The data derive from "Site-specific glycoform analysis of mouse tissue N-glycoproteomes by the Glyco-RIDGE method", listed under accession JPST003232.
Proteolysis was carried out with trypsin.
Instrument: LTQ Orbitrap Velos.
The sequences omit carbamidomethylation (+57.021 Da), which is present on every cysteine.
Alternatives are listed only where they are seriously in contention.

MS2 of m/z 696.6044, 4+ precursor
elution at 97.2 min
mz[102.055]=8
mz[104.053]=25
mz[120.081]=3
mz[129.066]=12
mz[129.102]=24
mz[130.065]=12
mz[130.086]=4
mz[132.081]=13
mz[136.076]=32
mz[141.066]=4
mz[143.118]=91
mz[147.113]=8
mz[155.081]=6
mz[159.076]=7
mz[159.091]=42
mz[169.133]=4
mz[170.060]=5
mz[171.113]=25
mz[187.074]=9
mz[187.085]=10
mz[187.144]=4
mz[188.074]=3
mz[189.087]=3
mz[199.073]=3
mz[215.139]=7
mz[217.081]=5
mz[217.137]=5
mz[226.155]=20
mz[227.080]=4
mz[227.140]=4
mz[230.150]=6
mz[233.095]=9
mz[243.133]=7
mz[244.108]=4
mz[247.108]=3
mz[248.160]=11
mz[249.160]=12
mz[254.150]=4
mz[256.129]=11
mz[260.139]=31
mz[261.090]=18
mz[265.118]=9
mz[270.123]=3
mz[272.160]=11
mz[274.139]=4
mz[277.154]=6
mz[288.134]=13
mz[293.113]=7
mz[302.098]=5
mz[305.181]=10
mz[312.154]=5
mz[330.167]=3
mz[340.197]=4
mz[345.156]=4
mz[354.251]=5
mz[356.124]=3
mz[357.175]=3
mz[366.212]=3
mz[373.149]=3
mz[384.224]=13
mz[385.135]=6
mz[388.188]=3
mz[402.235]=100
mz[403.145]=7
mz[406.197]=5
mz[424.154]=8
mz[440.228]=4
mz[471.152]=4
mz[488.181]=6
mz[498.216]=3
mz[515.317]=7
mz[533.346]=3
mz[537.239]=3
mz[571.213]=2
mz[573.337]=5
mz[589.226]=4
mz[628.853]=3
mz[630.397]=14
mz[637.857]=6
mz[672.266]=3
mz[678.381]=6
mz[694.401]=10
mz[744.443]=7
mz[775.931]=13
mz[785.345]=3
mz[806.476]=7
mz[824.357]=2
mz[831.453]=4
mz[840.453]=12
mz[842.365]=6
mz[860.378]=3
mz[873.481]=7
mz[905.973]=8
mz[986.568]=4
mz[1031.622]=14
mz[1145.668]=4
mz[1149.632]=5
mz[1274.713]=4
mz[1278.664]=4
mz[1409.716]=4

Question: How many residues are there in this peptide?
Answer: It contains 24 residues.

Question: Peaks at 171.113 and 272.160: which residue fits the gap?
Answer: They sit 101.047 apart, and that matches threonine (T) (residue mass 101.048).

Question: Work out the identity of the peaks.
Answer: 102.055 [imm E], 104.053 [imm M], 129.102 [y1-H2O], 130.086 [y1-NH3], 136.076 [imm Y], 141.066 [GT-H2O internal], 143.118 [a2], 147.113 [y1], 155.081 [PG internal], 159.076 [GT internal], 159.091 [imm W], 171.113 [b2], 187.144 [IT-CO internal], 189.087 [DT-CO internal], 199.073 [DT-H2O internal], 215.139 [IT internal], 217.081 [DT internal], 226.155 [PK internal], 230.150 [y2-H2O], 233.095 [ME-CO internal], 243.133 [LE internal], 244.108 [WG internal], 248.160 [y2], 249.160 [y5-H2O 2+], 254.150 [b3-H2O], 256.129 [PGT internal], 260.139 [TW-CO internal], 261.090 [ME internal], 265.118 [EY-CO internal], 270.123 [TW-H2O internal], 272.160 [b3], 277.154 [YL internal], 288.134 [TW internal], 293.113 [EY internal], 302.098 [GED internal], 305.181 [y3], 312.154 [DTL-H2O internal], 330.167 [DTL internal], 340.197 [NPK internal], 345.156 [TWG internal], 354.251 [PKK internal], 357.175 [LEN internal], 373.149 [WGE internal], 384.224 [y4-H2O], 388.188 [EYL-H2O internal], 402.235 [y4], 403.145 [GEDT internal], 406.197 [EYL internal], 424.154 [MEY internal], 440.228 [b4-H2O], 515.317 [y5], 533.346 [KKYI internal], 537.239 [LMEY internal], 573.337 [y10 2+], 628.853 [y11-H2O 2+], 630.397 [PKKYI internal], 637.857 [y11 2+], 678.381 [y6], 694.401 [y12 2+], 775.931 [y13 2+], 806.476 [y7], 831.453 [y14-H2O 2+], 840.453 [y14 2+], 842.365 [b8-H2O], 860.378 [b8], 905.973 [y15 2+], 1031.622 [y9], 1145.668 [y10], 1274.713 [y11]

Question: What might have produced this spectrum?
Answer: GITWGEDTLMEYLENPKKYIPGTK
Probability correct: 0.99

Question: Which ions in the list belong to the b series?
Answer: b2, b3 and b8.